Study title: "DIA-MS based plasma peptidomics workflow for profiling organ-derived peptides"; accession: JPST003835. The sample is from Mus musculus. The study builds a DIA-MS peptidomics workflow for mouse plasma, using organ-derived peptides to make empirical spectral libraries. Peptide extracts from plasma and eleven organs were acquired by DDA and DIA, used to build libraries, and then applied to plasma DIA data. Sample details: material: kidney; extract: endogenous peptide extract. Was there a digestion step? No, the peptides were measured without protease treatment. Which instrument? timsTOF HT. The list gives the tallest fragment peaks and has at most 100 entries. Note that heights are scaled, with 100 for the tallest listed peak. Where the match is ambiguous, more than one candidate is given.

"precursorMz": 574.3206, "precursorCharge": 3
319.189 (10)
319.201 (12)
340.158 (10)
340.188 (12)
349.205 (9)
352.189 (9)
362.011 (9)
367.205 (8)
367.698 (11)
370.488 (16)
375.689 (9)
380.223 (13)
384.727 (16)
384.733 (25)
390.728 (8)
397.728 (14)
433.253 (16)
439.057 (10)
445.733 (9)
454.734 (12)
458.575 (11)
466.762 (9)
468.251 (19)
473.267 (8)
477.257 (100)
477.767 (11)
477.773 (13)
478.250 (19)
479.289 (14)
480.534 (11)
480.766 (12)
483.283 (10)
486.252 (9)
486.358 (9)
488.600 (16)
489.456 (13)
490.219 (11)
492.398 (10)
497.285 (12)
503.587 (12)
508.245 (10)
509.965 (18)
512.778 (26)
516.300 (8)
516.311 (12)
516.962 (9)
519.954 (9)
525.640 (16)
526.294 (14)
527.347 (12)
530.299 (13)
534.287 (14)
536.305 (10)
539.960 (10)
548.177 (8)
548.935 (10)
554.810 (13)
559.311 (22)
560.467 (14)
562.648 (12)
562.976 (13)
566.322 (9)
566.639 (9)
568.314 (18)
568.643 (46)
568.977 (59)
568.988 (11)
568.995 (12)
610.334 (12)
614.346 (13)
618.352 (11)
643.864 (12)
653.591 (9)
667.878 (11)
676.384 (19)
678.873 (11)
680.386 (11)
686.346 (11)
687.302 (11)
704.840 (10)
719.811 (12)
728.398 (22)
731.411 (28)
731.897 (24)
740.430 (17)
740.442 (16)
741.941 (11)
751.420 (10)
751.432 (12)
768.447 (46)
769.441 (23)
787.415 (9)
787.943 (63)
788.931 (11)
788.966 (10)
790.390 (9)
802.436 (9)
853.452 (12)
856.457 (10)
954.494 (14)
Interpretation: NQKRGLAPQNKPELQ (prob. 99%)
Chemical formula: C73H125N25O23
Calculated mass: 1719.9380 Da
Intensity explained: 38%
Protein match: Protein FAM107B (Fam107b, Q3TGF2)
Protein positions: 40-54
Species: Mus musculus
Precursor neutral mass: 1719.940 Da
Order not fixed by the main ion series: Q2-L6, P12-E13
Fragment ions: 340.188 -> internal-PEL, 349.205 -> b6^2, 384.727 -> b7^2, 433.253 -> b8^2, 468.251 -> y4-H2O, 477.257 -> y8^2, 486.252 -> y4, 497.285 -> b9^2, 512.778 -> y9^2, 536.305 -> y14^3, 566.322 -> b5-H2O, 568.314 -> precursor-H2O^3, 568.643 -> precursor-NH3^3, 568.977 -> precursor-NH3^3+i, 614.346 -> y5, 618.352 -> b11^2, 680.386 -> b6-NH3, 728.398 -> y6, 731.411 -> b13^2, 751.420 -> b7-NH3, 768.447 -> b7, 787.943 -> b14^2, 856.457 -> y7